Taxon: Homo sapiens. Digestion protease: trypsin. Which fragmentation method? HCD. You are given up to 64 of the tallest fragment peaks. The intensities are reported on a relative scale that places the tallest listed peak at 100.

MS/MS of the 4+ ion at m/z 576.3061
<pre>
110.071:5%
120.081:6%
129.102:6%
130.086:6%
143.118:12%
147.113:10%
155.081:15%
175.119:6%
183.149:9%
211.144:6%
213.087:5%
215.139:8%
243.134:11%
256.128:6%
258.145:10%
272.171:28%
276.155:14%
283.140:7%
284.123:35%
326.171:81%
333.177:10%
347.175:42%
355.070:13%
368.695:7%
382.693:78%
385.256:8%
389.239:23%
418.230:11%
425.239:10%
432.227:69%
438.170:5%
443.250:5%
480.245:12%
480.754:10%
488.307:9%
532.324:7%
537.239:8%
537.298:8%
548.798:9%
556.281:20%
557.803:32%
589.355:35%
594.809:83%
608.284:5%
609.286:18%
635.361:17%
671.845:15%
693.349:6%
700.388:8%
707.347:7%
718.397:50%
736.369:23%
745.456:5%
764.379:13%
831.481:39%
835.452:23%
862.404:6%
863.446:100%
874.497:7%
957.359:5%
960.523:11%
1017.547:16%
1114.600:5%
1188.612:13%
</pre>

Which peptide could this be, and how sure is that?
RAVGGDHAVPLDPGQ[Deamidated]LETVLEK
Probability: 0.99

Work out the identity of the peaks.
863.45 b9; 594.81 b12++; 326.17 internal PLD; 382.69 b8++; 432.23 b9++; 718.40 y6; 347.18 b7++; 831.48 y7; 589.36 y5; 284.12 internal PGQ[Deamidated]; 557.80 y10++; 389.24 y3; 736.37 b15++; 835.45 a9; 556.28 b6; 609.29 internal PLDPGQ[Deamidated]; 1017.55 y9; 671.85 b14++; 155.08 internal PG; 276.16 y2; 1188.61 b12; 764.38 b8; 480.25 internal PLDPG; 243.13 internal Q[Deamidated]L; 960.52 y8; 480.75 b10++; 147.11 y1; 425.24 internal VPLD; 258.15 y2-H2O; 548.80 y10-H2O++; 488.31 y4; 183.15 internal PL-CO; 700.39 y6-H2O; 537.30 b11++; 215.14 internal Q[Deamidated]L-CO; 129.10 y1-H2O; 693.35 b7; 211.14 internal PL; 130.09 y1-NH3; 213.09 internal DP; 1114.60 y10; 110.07 Imm-H; 443.25 internal LETV